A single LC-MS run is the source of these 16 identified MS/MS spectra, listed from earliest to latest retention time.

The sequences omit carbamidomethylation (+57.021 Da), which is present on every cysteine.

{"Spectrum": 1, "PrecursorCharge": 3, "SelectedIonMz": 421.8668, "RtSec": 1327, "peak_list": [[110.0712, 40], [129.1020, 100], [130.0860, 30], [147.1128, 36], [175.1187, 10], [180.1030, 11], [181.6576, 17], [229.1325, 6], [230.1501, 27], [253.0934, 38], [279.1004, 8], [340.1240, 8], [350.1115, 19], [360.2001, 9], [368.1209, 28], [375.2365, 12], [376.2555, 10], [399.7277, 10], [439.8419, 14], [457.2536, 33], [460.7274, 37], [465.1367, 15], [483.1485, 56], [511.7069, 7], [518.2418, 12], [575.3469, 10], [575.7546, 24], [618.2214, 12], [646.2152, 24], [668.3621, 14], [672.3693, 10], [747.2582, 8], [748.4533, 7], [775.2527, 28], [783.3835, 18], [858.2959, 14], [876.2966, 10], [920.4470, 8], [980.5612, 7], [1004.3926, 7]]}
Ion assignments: {"110.0712": "imm(H)", "129.1020": "y1-H2O", "130.0860": "y1-NH3", "147.1128": "y1", "368.1209": "internal DDH", "376.2555": "y3", "460.7274": "y7^2", "483.1485": "internal DDHD", "518.2418": "y8^2", "575.7546": "y9^2", "668.3621": "y5", "783.3835": "y6", "920.4470": "y7"}
Candidate sequences:
#1 IDDHDYETKK, near certain, 99%
Chemical formula: C54H82N14O21
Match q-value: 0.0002
Protein: Translation initiation factor IF-3 (infC, P9WKJ9)
Organism: Mycobacterium tuberculosis

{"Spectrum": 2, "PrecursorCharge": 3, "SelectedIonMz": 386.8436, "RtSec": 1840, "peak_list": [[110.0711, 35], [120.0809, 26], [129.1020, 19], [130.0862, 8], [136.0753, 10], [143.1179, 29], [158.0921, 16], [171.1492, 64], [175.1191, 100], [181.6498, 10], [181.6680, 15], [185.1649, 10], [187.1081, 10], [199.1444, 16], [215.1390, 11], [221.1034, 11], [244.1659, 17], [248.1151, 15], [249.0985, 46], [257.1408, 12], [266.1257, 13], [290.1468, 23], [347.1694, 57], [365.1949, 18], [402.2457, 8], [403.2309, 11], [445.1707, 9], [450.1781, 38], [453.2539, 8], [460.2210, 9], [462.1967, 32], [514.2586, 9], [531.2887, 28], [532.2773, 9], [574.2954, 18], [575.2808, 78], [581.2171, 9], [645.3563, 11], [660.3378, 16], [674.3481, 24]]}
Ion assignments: {"110.0711": "imm(H)", "158.0921": "y1-NH3", "175.1191": "y1", "248.1151": "b2-H2O", "249.0985": "b2-NH3", "266.1257": "b2", "290.1468": "y2", "365.1949": "b3", "450.1781": "y3", "581.2171": "y4"}
Candidate sequences:
#1 QHVVNMCDR, near certain, 99%
Chemical formula: C45H75N17O15S2
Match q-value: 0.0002
Protein: Possible transcriptional regulatory protein (Rv0744c, O53807)
Organism: Mycobacterium tuberculosis
Probable co-eluting peptide: VVIDGDR [z=2] - b2 199.1444, y3 347.1694, y4 462.1967, y5 575.2808, y6 674.3481

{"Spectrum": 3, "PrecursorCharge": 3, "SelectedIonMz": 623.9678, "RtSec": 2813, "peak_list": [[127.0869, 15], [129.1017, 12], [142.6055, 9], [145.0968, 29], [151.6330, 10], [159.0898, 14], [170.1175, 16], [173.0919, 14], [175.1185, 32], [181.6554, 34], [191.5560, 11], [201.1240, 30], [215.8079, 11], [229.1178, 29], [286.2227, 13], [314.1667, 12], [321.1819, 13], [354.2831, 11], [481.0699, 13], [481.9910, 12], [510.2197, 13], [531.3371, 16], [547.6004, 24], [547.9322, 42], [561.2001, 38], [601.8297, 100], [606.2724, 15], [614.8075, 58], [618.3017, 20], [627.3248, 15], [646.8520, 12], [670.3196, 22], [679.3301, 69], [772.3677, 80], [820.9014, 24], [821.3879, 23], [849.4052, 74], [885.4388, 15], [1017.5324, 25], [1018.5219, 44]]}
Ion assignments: {"145.0968": "a2", "159.0898": "imm(W)", "173.0919": "b2", "175.1185": "y1", "201.1240": "internal SL", "531.3371": "y4", "547.6004": "y13^3", "547.9322": "y13^3 M+1", "614.8075": "y10^2", "618.3017": "prec-NH3^3", "670.3196": "y11-H2O^2", "679.3301": "y11^2", "772.3677": "y12^2", "820.9014": "y13^2", "849.4052": "y14^2"}
Candidate sequences:
#1 TAGPWESEQTHDSLRR, very likely, 90%
Chemical formula: C78H120N26O28
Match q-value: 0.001
Protein: Nucleoside triphosphate pyrophosphohydrolase (mazG, P96379)
Organism: Mycobacterium tuberculosis

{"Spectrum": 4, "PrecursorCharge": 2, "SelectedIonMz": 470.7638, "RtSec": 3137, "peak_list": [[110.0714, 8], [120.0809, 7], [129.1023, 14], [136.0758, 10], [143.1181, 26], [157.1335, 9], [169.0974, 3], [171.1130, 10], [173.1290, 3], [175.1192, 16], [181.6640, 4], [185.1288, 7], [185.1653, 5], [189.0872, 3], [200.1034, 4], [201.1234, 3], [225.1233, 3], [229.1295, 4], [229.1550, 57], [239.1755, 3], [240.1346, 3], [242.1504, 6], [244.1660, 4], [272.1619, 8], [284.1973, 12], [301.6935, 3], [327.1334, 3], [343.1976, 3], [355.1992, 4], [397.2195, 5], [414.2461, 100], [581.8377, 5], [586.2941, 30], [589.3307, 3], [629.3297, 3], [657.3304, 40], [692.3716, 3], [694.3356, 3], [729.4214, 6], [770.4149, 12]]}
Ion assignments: {"143.1181": "a2", "157.1335": "internal LA-CO", "169.0974": "internal PA", "171.1130": "b2", "175.1192": "y1", "185.1288": "internal LA", "229.1295": "y2-NH3", "240.1346": "internal PAA", "242.1504": "internal LAG", "284.1973": "b3", "397.2195": "y4-NH3", "414.2461": "y4", "586.2941": "y6", "657.3304": "y7", "770.4149": "y8"}
Candidate sequences:
#1 GLLAGDPAAR, near certain, 99%
Chemical formula: C40H69N13O13
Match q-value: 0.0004
Protein: Tyrosine recombinase XerC (xerC, P9WF35)
Organism: Mycobacterium tuberculosis

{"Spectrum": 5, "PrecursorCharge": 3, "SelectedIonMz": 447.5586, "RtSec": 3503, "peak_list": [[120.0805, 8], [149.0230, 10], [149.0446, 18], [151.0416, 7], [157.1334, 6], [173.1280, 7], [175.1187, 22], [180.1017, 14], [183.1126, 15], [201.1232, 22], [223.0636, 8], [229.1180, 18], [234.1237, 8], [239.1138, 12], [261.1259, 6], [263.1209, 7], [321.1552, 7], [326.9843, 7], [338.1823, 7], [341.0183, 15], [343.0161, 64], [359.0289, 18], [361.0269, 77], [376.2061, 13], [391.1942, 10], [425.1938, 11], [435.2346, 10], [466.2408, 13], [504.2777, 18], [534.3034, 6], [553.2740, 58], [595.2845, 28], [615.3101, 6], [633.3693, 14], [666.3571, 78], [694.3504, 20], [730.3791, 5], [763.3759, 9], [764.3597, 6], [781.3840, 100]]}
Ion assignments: {"175.1187": "y1", "239.1138": "b2", "391.1942": "y3", "425.1938": "b3", "504.2777": "y4", "615.3101": "y5-H2O", "730.3791": "y6"}
Candidate sequences:
#1 THWVSPELSER, very likely, 90%
Chemical formula: C59H89N17O19
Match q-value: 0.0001
Protein: Hypothetical arginine and alanine rich protein (Rv2802c, P71649)
Organism: Mycobacterium tuberculosis
Probable co-eluting peptide: LDLSQYR [z=2] - b2 229.1180, y2 338.1823, y3 466.2408, y4 553.2740, y5 666.3571, y6 781.3840

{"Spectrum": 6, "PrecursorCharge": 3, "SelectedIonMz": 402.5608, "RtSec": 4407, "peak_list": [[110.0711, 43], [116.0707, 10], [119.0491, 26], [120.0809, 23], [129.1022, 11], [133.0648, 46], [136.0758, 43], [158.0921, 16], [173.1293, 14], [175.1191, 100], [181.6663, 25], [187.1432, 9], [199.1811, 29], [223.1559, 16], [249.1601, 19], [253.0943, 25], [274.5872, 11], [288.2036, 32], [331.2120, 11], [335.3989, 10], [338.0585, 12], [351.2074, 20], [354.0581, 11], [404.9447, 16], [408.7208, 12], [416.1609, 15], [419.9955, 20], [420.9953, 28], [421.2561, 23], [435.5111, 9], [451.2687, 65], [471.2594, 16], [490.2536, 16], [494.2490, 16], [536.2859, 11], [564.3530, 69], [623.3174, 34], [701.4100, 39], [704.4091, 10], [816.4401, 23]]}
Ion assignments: {"110.0711": "imm(H)", "136.0758": "imm(Y)", "158.0921": "y1-NH3", "175.1191": "y1", "199.1811": "a2", "253.0943": "internal DH", "288.2036": "y2", "351.2074": "y5^2", "408.7208": "y6^2", "451.2687": "y3", "490.2536": "y7^2", "564.3530": "y4", "701.4100": "y5", "816.4401": "y6"}
Candidate sequences:
#1 ILYDHIYLR, near certain, 99%
Chemical formula: C58H88N14O14
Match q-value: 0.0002
Protein: Tuberculosinyl adenosine transferase (Rv3378c, P9WJ61)
Organism: Mycobacterium tuberculosis
Probable co-eluting peptide: KVGDALSDFVR [z=3] - y3 421.2561, b5 471.2594, y4 536.2859, y5 623.3174

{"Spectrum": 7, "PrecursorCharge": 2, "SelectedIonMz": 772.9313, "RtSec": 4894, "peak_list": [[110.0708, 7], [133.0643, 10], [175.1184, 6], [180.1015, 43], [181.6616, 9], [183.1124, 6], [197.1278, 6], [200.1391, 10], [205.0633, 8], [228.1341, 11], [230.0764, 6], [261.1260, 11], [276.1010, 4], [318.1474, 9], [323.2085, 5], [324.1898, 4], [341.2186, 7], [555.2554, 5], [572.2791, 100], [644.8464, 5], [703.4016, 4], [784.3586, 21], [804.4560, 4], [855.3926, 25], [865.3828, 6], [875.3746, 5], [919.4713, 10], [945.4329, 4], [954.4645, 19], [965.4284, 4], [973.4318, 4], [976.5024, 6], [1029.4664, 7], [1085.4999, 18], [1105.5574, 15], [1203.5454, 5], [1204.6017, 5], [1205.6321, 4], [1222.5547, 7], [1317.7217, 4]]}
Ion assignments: {"200.1391": "a2", "228.1341": "b2", "323.2085": "b3-H2O", "324.1898": "b3-NH3", "341.2186": "b3", "703.4016": "y7", "919.4713": "y9", "1105.5574": "y11", "1317.7217": "y13"}
Candidate sequences:
#1 QVLVSVSESGAELVK, very likely, 90%
Chemical formula: C67H117N17O24
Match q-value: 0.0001
Protein: HTH-type transcriptional regulator Rv0880 (Rv0880, P9WMF1)
Organism: Mycobacterium tuberculosis
Probable co-eluting peptide: IM[Oxidation]GASITSDGFHMVAPDPNGER [z=3] - y1 175.1184, b2 261.1260, b3 318.1474, y5 572.2791, y7 784.3586, y8 855.3926, y9 954.4645, y10 1085.4999, y11 1222.5547

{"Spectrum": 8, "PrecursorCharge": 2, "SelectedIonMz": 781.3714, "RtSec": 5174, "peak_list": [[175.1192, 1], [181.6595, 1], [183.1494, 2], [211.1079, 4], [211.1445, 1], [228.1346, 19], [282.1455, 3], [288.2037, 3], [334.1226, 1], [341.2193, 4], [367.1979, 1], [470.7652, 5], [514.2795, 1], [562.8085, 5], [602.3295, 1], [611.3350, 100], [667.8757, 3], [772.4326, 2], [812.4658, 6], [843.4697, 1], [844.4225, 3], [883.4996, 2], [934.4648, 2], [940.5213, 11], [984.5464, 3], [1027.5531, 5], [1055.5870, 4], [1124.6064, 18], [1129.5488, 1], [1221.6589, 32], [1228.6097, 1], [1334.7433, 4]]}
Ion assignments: {"175.1192": "y1", "334.1226": "b2", "844.4225": "y8", "1129.5488": "y11", "1228.6097": "y12"}
Candidate sequences:
#1 WM[Oxidation]VGIDPESDGLAR, very likely, 90%
Chemical formula: C67H104N18O23S
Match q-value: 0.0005
Protein: Propanal dehydrogenase (CoA-propanoylating) (hsaG, P9WQH3)
Organism: Mycobacterium tuberculosis
Probable co-eluting peptide: VQLPPSPAGAVQELR [z=2] - b2 228.1346, y2 288.2037, b3 341.2193, y7 772.4326, y8 843.4697, y9 940.5213, y10 1027.5531, y11 1124.6064, y12 1221.6589, y13 1334.7433

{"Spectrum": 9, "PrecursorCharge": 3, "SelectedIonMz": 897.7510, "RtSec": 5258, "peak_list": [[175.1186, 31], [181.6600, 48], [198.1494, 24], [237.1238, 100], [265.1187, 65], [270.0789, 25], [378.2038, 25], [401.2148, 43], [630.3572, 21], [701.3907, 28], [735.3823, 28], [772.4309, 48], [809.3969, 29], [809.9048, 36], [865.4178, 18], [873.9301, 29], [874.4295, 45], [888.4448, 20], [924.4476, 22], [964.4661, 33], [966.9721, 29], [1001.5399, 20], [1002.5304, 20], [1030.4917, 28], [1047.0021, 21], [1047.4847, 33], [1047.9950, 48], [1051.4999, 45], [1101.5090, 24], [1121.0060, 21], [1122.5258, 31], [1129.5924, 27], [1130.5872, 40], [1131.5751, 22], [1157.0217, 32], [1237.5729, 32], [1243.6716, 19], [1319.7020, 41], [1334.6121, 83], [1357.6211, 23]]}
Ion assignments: {"175.1186": "y1", "964.4661": "y9", "1030.4917": "b9", "1051.4999": "y10", "1101.5090": "b10", "1122.5258": "y11", "1237.5729": "y12", "1334.6121": "y13", "1357.6211": "b12"}
Candidate sequences:
#1 YGRPGGWQQAQQPDASGAAEWFAGR, very likely, 90%
Chemical formula: C119H167N37O36
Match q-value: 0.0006
Protein: Uncharacterized protein Rv1265 (Rv1265, P9WM49)
Organism: Mycobacterium tuberculosis
Probable co-eluting peptide: TYLAM[Oxidation]CSVEGGMEIEEVAATKPER [z=3] - b2 265.1187, b3 378.2038, y3 401.2148, y5 630.3572, y6 701.3907, y7 772.4309

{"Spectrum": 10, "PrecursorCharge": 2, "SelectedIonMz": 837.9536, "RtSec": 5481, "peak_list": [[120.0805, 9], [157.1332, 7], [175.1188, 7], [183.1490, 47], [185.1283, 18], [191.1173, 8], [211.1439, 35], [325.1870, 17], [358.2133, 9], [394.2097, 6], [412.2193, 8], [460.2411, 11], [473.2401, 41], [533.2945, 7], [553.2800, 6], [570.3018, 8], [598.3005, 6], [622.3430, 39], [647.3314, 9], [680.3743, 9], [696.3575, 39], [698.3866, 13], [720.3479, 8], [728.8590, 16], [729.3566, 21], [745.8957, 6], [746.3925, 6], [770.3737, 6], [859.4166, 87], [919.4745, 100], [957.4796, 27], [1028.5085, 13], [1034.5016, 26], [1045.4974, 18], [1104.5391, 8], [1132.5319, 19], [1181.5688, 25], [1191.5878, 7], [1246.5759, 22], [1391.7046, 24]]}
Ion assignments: {"120.0805": "imm(F)", "157.1332": "a2", "175.1188": "y1", "185.1283": "b2", "358.2133": "internal PLF", "460.2411": "y9^2", "473.2401": "internal PLFD", "622.3430": "y6", "696.3575": "y13^2", "745.8957": "y14^2", "746.3925": "y14^2 M+1", "919.4745": "y9", "1034.5016": "y10", "1181.5688": "y11", "1391.7046": "y13"}
Candidate sequences:
#1 IAVPLFDPAEPGHVGR, very likely, 90%
Chemical formula: C77H119N21O21
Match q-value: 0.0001
Protein: Long-chain-fatty-acid--AMP ligase FadD32 (fadD32, O53580)
Organism: Mycobacterium tuberculosis
Probable co-eluting peptide: FAPLNSWPDNASLDK [z=2] - y5 533.2945, y6 647.3314, y8 859.4166, y9 1045.4974, y10 1132.5319, y11 1246.5759

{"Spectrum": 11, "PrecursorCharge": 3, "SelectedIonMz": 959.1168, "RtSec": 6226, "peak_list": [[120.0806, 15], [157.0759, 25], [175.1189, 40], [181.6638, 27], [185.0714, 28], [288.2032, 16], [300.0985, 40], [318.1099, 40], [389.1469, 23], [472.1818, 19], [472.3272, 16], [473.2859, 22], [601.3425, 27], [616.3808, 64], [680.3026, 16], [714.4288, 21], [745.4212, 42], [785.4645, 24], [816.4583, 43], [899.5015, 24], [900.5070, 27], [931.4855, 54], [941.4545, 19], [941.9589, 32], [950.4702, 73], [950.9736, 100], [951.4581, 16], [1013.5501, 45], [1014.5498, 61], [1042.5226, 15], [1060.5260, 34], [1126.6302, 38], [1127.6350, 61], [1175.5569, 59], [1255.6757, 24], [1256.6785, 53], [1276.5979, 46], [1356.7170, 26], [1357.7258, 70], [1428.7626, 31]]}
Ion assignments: {"120.0806": "imm(F)", "175.1189": "y1", "288.2032": "y2", "472.3272": "y4", "616.3808": "y6", "680.3026": "b6-H2O", "745.4212": "y7", "816.4583": "y8", "931.4855": "y9", "1042.5226": "y10-H2O", "1060.5260": "y10", "1175.5569": "y11", "1276.5979": "y12"}
Candidate sequences:
#1 ASQYTFM[Oxidation]VENIGELTDEDAEGSALLR, very likely, 90%
Chemical formula: C122H191N31O47S
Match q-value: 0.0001
Protein: ESX-1 secretion-associated protein EspH (espH, O69732)
Organism: Mycobacterium tuberculosis

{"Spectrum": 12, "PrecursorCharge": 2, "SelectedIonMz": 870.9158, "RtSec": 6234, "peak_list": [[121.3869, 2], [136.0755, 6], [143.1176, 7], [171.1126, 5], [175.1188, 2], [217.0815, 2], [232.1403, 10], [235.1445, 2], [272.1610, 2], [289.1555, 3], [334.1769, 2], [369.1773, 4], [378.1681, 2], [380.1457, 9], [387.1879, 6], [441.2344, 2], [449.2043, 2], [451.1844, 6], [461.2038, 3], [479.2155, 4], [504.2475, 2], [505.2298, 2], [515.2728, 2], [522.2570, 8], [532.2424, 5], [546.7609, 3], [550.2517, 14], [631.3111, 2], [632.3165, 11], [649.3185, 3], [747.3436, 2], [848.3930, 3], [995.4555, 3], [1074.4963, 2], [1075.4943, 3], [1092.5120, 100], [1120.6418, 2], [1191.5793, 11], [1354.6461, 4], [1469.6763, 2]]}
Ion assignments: {"136.0755": "imm(Y)", "143.1176": "a2", "171.1126": "b2", "175.1188": "y1", "217.0815": "internal TD", "232.1403": "y2", "272.1610": "b3", "369.1773": "b4-H2O", "378.1681": "internal DYV", "380.1457": "internal TDY", "387.1879": "b4", "461.2038": "internal PFTD", "479.2155": "internal VTDY", "522.2570": "a5", "532.2424": "b5-H2O", "546.7609": "y9^2", "550.2517": "b5", "631.3111": "b6-H2O", "632.3165": "y5", "649.3185": "b6", "747.3436": "y6", "848.3930": "y7", "995.4555": "y8", "1074.4963": "y9-H2O", "1075.4943": "y9-NH3", "1092.5120": "y9", "1191.5793": "y10", "1354.6461": "y11", "1469.6763": "y12"}
Candidate sequences:
#1 AVTDYVPFTDWVDGR, near certain, 99%
Chemical formula: C80H113N19O25
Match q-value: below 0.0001
Protein: Glutamate--cysteine ligase EgtA (egtA, P9WPK7)
Organism: Mycobacterium tuberculosis

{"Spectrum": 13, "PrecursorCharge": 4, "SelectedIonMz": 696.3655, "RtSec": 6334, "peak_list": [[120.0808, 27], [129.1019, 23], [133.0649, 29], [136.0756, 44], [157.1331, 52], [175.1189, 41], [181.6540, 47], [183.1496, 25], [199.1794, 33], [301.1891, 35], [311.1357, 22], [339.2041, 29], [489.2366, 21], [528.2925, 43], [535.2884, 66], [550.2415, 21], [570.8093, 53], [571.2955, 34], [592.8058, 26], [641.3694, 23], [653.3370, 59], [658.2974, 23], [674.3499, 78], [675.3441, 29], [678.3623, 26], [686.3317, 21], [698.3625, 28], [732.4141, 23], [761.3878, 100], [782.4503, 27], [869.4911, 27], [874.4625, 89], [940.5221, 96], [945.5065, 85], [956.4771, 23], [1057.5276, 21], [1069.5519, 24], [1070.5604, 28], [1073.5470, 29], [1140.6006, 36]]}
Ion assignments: {"120.0808": "imm(F)", "129.1019": "y1-H2O", "157.1331": "a2", "301.1891": "y3", "535.2884": "b11^2", "570.8093": "b12^2", "592.8058": "y11-NH3^2", "674.3499": "y6", "761.3878": "y7", "782.4503": "b8", "869.4911": "b9", "874.4625": "y8", "940.5221": "b10", "945.5065": "y9", "1069.5519": "b11", "1070.5604": "b11 M+1", "1073.5470": "y10", "1140.6006": "b12"}
Candidate sequences:
#1 ALSSRPAVSAEAIDAAAQQALSPFEGPK, very likely, 90%
Chemical formula: C121H196N34O41
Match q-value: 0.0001
Protein: Probable succinate dehydrogenase [iron-sulfur subunit] (Succinic dehydrogenase) (Rv0248c, O53670)
Organism: Mycobacterium tuberculosis

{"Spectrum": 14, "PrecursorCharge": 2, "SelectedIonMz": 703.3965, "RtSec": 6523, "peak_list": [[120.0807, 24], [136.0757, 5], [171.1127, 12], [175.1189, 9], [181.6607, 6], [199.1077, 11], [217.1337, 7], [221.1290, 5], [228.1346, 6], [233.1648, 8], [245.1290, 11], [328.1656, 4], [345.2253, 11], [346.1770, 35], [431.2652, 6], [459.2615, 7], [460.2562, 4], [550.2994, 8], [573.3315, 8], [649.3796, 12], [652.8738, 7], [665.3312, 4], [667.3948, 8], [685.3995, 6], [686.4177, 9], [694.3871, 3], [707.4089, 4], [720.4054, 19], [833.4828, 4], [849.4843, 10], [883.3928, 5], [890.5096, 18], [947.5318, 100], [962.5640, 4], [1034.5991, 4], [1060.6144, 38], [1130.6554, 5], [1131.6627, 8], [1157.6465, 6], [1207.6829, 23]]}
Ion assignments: {"120.0807": "imm(F)", "171.1127": "a2", "175.1189": "y1", "199.1077": "b2", "217.1337": "internal PF-CO", "245.1290": "internal PF", "328.1656": "b3-H2O", "346.1770": "b3", "431.2652": "a4", "459.2615": "b4", "550.2994": "y4", "652.8738": "y12^2", "694.3871": "prec-H2O^2", "720.4054": "y6", "833.4828": "y7", "890.5096": "y8", "947.5318": "y9", "1060.6144": "y10", "1207.6829": "y11"}
Candidate sequences:
#1 TPFIGGLGIVFER, near certain, 99%
Chemical formula: C67H104N16O17
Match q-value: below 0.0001
Protein: Thioesterase domain-containing protein (Rv1532c, O06178)
Organism: Mycobacterium tuberculosis
Probable co-eluting peptide: VQFQSGGANSPALYLLDGLR [z=3] - b2 228.1346, y3 345.2253, y5 573.3315, y6 686.4177, y7 849.4843, y8 962.5640, y10 1130.6554

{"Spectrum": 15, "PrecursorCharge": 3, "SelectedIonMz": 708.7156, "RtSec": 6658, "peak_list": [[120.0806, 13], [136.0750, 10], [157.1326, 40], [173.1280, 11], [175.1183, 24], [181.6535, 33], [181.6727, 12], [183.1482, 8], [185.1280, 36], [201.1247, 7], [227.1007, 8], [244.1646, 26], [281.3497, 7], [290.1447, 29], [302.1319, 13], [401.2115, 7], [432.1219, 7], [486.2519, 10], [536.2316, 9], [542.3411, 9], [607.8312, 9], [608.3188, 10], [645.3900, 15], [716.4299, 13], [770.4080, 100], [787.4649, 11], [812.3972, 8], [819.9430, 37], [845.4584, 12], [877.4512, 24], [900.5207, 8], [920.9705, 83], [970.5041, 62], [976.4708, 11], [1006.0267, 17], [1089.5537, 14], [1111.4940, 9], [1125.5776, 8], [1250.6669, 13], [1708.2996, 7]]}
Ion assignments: {"157.1326": "a2", "175.1183": "y1", "185.1280": "b2", "290.1447": "y2", "302.1319": "internal VSD", "486.2519": "b5", "607.8312": "y11^2", "770.4080": "y14^2", "819.9430": "y15^2", "877.4512": "y16^2", "920.9705": "y17^2", "970.5041": "y18^2", "1006.0267": "y19^2"}
Candidate sequences:
#1 LAVSDVPVELAALIGRDDDR, very likely, 90%
Chemical formula: C91H154N26O32
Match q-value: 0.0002
Protein: 2,3,4,5-tetrahydropyridine-2,6-dicarboxylate N-succinyltransferase (dapD, P9WP21)
Organism: Mycobacterium tuberculosis

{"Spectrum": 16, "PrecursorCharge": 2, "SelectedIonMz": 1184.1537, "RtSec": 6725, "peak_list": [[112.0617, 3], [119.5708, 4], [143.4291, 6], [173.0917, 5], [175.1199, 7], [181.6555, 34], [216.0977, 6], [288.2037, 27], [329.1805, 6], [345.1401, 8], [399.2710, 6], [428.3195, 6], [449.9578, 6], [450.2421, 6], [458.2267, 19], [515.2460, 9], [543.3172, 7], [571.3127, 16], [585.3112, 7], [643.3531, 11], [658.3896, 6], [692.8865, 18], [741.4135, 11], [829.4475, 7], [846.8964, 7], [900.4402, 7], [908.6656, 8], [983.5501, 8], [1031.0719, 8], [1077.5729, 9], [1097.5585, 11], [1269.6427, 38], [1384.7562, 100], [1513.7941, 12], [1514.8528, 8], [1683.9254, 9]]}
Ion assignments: {"175.1199": "y1", "216.0977": "internal SGA", "288.2037": "y2", "329.1805": "internal SGAI", "345.1401": "internal ESGA", "543.3172": "a6", "571.3127": "b6", "658.3896": "y6", "692.8865": "y13^2", "741.4135": "b8", "983.5501": "b10", "1077.5729": "y10", "1384.7562": "y13", "1513.7941": "y14", "1683.9254": "y16"}
Candidate sequences:
#1 IIESGAIGLEPPLNYAALAADIR, very likely, 90%
Chemical formula: C107H175N27O33
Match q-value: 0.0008
Protein: Long-chain-fatty-acid--CoA ligase FadD13 (fadD2, P95227)
Organism: Mycobacterium tuberculosis

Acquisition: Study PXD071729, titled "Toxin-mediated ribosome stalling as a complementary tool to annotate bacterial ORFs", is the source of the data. The sample was taken from Mycobacterium tuberculosis H37Rv. Proteins were proteolysed with trypsin. Instrument: Orbitrap Eclipse.